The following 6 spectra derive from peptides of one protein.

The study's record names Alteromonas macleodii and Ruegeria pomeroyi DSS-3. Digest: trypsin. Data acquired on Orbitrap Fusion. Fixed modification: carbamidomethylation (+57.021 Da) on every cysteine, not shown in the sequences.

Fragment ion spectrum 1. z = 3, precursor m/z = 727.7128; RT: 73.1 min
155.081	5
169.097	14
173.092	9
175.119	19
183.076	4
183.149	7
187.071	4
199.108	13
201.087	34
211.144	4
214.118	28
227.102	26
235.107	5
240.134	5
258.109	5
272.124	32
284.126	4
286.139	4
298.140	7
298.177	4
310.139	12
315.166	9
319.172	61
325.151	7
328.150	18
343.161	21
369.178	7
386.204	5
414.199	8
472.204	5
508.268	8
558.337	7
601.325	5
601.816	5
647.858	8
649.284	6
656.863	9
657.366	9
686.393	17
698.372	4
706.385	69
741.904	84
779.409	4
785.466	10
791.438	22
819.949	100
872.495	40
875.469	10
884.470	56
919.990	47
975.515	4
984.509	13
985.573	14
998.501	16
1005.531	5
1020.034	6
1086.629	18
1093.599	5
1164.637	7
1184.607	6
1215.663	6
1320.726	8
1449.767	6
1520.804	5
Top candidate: AAAEAEGVAPISVPIRGGTDGSR
Reliability: 0.99
Identified fragments: 819.949 [y17++], 741.904 [y15++], 706.385 [y14++], 319.172 [y3], 884.470 [y18++], 919.990 [y19++], 201.087 [int. AE], 272.124 [int. AAE], 214.118 [b3], 791.438 [y16++], 343.161 [b4], 175.119 [y1], 998.501 [y10-NH3], 169.097 [int. AP], 984.509 [y20++], 875.469 [y18-H2O++], 173.092 [int. AE-CO], 315.166 [a4], 508.268 [y10++], 414.199 [b5], 325.151 [y7++], 183.149 [int. PI-CO], 1020.034 [y21++], 649.284 [y7], 1184.607 [y12-NH3], 258.109 [int. AEG], 386.204 [a5], 298.177 [int. PIS], 183.076 [int. AE-H2O], 286.139 [int. EGV], 211.144 [int. PI], 187.071 [int. EG]

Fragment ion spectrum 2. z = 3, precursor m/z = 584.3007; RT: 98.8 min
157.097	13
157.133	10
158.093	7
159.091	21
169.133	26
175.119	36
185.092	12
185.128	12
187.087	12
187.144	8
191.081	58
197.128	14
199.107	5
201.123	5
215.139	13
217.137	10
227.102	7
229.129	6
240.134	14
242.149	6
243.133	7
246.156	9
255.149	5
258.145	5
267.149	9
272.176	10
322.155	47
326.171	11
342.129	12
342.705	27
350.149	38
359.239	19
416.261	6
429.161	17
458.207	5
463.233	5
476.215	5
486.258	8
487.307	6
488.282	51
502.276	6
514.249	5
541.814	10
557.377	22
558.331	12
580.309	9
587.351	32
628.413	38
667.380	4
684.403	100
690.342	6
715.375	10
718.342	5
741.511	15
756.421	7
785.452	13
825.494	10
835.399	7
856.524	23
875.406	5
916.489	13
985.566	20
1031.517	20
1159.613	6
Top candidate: YWLEKDMTPVELAR
Reliability: 0.99
Identified fragments: 684.403 [y6], 488.282 [y4], 322.155 [a2], 350.149 [b2], 175.119 [y1], 587.351 [y5], 342.705 [y6++], 169.133 [int. PV-CO], 159.091 [Imm-W], 1031.517 [y9], 359.239 [y3], 197.128 [int. PV], 240.134 [int. EK-H2O], 785.452 [y7], 215.139 [int. LE-CO], 916.489 [y8], 185.128 [int. LA], 326.171 [int. PVE], 157.133 [int. LA-CO], 246.156 [y2], 580.309 [y10++], 486.258 [int. LEKD], 243.133 [int. LE], 158.093 [y1-NH3], 835.399 [b6], 229.129 [y2-NH3], 1159.613 [y10], 199.107 [int. TP], 476.215 [int. KDMT], 258.145 [int. EK], 463.233 [b3], 667.380 [y6-NH3]

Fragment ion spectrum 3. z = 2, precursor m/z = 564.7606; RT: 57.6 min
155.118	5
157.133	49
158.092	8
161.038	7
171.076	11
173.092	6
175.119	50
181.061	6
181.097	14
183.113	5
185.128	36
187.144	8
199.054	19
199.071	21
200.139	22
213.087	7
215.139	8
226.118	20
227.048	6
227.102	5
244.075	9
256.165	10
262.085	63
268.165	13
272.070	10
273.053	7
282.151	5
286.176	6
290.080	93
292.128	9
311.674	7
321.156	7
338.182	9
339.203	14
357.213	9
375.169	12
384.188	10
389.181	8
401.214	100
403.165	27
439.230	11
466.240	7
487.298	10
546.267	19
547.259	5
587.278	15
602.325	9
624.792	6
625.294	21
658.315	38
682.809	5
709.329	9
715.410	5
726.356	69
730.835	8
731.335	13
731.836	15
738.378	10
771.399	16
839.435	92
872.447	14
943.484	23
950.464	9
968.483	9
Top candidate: CEIYPQYR
Reliability: 0.99
Identified fragments: 290.080 [b2], 839.435 [y6], 726.356 [y5], 262.085 [a2], 175.119 [y1], 403.165 [b3], 226.118 [int. PQ], 546.267 [y4-NH3], 375.169 [a3], 272.070 [b2-H2O], 968.483 [y7], 292.128 [int. QY], 950.464 [y7-H2O], 338.182 [y2], 709.329 [y5-NH3], 158.092 [y1-NH3], 389.181 [int. YPQ], 466.240 [y3], 321.156 [y2-NH3], 282.151 [y4++]

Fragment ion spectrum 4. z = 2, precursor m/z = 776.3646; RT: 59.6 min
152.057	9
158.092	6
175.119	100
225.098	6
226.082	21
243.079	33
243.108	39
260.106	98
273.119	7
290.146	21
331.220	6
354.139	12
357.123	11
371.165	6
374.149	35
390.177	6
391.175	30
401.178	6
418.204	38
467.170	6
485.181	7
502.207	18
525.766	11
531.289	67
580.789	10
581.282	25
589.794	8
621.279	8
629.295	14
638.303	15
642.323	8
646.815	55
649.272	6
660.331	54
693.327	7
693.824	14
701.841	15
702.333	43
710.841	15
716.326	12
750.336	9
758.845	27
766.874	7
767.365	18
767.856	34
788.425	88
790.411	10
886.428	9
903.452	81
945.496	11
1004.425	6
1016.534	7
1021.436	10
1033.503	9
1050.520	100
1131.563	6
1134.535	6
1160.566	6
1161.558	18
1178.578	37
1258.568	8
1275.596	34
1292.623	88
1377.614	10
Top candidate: MQNQFDKELQDR
Reliability: 0.99
Identified fragments: 175.119 [y1], 1050.520 [y8], 260.106 [b2], 788.425 [y6], 1292.623 [y10], 903.452 [y7], 531.289 [y4], 646.815 [y10++], 660.331 [y5], 702.333 [y11-NH3++], 243.108 [int. QN], 418.204 [y3], 1178.578 [y9], 374.149 [b3], 1275.596 [y10-NH3], 767.856 [parent-NH3++], 243.079 [b2-NH3], 581.282 [y9-NH3++], 290.146 [y2], 502.207 [b4], 1161.558 [y9-NH3], 767.365 [parent-H2O++], 710.841 [y11++], 638.303 [y10-NH3++], 701.841 [y11-H2O++], 357.123 [b3-NH3], 525.766 [y8++], 1377.614 [b11], 1021.436 [b8], 580.789 [y9-H2O++], 1033.503 [y8-NH3], 886.428 [y7-NH3], 589.794 [y9++], 642.323 [y5-H2O], 621.279 [a5], 273.119 [y2-NH3], 485.181 [b4-NH3], 371.165 [int. QNQ], 390.177 [int. NQF], 649.272 [b5], 158.092 [y1-NH3], 401.178 [y3-NH3], 1160.566 [y9-H2O]

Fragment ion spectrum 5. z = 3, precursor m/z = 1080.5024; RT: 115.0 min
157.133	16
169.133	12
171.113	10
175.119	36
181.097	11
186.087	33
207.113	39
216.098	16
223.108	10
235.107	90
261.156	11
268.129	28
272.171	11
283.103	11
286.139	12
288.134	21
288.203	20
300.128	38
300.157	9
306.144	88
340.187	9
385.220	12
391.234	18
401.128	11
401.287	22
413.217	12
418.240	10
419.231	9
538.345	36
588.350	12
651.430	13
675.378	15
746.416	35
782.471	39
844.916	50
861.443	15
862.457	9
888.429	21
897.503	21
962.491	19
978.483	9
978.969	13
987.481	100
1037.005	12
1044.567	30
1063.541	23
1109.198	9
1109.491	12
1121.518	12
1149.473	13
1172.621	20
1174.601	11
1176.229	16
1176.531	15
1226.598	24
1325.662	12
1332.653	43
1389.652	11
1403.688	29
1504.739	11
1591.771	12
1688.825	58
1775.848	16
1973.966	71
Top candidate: YAAIDSQSDESVPTSPSTACQFDMLHLLR
Reliability: 0.99
Identified fragments: 987.481 [y17++], 235.107 [b2], 306.144 [b3], 1973.966 [y17], 1688.825 [y14], 844.916 [y14++], 1332.653 [y10], 782.471 [y6], 207.113 [a2], 538.345 [y4], 175.119 [y1], 1044.567 [y8], 1403.688 [y11], 268.129 [int. PTS-H2O], 401.287 [y3], 897.503 [y7], 888.429 [y15++], 288.134 [b3-H2O], 288.203 [y2], 1172.621 [y9], 391.234 [a4], 216.098 [int. SQ], 1775.848 [y15], 1149.473 [b11-H2O], 978.969 [y17-NH3++], 651.430 [y5], 286.139 [int. PTS], 1591.771 [y13], 1504.739 [y12], 300.157 [int. AID], 419.231 [b4], 978.483 [y17-H2O++]

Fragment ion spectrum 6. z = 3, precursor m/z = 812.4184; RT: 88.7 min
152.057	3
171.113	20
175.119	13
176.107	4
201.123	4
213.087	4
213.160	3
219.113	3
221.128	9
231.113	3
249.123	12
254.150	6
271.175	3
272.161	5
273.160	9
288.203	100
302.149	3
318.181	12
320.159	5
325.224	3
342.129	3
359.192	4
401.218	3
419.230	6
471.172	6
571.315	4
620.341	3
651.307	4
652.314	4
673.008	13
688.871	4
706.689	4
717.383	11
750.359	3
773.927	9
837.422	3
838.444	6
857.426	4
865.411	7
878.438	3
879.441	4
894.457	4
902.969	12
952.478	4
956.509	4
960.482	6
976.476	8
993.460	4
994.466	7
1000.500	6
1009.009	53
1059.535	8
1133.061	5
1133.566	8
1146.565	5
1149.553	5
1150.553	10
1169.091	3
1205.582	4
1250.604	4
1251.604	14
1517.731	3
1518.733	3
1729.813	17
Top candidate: VAFTPDEEIGHGVNERLPADLR
Reliability: 0.99
Identified fragments: 288.203 [y2], 1009.009 [y18++], 171.113 [b2], 175.119 [y1], 249.123 [int. FT], 318.181 [b3], 902.969 [y16++], 717.383 [y13++], 773.927 [y14++], 221.128 [int. FT-CO], 1133.566 [y20++ isotope], 1059.535 [y19++], 960.482 [y17++], 419.230 [b4], 838.444 [y15++], 1000.500 [y18-NH3++], 471.172 [int. PDEE], 1133.061 [y20++], 320.159 [int. AFT], 213.087 [int. PD], 706.689 [y19+++], 688.871 [y12++], 571.315 [y5], 894.457 [y16-NH3++], 620.341 [y11++], 342.129 [int. PDE], 231.113 [int. FT-H2O], 271.175 [y2-NH3], 219.113 [int. AF], 302.149 [int. AFT-H2O], 401.218 [b4-H2O]
Likely co-fragmented peptide: IGTVTGVDLNPESYR (2+), giving 272.161 [b3], 651.307 [y5], 878.438 [y7], 993.460 [y8], 1149.553 [y10], 1250.604 [y11]

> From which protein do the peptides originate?
Peptidase T (pepT, Q5LLU1, Ruegeria pomeroyi).

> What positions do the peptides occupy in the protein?
MQNQFDKELQDR (1-12), YAAIDSQSDESVPTSPSTACQFDMLHLLR (16-44), VAFTPDEEIGHGVNERLPADLR (172-193), CEIYPQYR (318-325), YWLEKDMTPVELAR (329-342), AAAEAEGVAPISVPIRGGTDGSR (343-365).

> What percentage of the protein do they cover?
The protein has 412 residues and they cover 108 of them (26%).